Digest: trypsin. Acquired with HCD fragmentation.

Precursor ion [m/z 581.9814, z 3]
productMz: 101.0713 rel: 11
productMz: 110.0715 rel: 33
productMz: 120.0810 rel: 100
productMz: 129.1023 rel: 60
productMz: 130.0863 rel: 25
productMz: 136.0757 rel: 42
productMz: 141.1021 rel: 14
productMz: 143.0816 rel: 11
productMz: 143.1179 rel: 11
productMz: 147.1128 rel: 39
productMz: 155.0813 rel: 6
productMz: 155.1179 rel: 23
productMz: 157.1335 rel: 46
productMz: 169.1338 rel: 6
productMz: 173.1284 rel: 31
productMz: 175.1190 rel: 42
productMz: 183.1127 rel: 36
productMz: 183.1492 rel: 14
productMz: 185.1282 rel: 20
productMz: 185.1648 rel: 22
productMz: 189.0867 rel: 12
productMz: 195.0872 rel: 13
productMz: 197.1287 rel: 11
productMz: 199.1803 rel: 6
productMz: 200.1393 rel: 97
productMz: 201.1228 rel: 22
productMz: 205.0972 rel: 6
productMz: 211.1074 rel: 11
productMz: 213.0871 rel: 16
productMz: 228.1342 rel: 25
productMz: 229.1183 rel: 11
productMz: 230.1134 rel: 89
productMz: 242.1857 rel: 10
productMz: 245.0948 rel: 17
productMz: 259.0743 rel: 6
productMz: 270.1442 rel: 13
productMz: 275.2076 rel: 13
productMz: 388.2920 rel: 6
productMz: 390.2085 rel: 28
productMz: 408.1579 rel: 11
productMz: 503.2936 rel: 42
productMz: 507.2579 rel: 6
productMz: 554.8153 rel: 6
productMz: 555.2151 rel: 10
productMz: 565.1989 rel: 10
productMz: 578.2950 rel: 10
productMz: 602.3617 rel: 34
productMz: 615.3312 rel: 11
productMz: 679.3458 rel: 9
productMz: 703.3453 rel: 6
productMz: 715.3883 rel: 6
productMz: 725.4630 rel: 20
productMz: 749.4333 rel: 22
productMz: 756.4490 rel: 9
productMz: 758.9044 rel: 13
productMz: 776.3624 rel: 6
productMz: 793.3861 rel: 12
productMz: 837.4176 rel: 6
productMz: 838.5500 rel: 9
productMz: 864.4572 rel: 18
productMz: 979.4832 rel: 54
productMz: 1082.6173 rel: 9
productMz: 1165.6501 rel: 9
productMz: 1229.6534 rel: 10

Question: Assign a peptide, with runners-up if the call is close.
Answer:
1. NLSTVM[+15.9949]DEIHTVLKK (99%)

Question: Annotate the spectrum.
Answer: 110.07 -> imm. H, 129.10 -> y_1-18, 130.09 -> y_1-17, 147.11 -> y_1, 200.14 -> a_2, 211.11 -> b_2-17, 228.13 -> b_2, 275.21 -> y_2, 388.29 -> y_3, 615.33 -> y_10(2+), 715.39 -> y_12(2+), 725.46 -> y_6, 758.90 -> y_13(2+), 838.55 -> y_7, 1082.62 -> y_9, 1165.65 -> y_10-64, 1229.65 -> y_10
Probable co-eluting peptide: AAFGLSEAGFNTAC[+57.0215]VTK/3 at m/z 581.95, with 143.08 -> b_2, 507.26 -> y_4, 578.30 -> y_5, 679.35 -> y_6, 793.39 -> y_7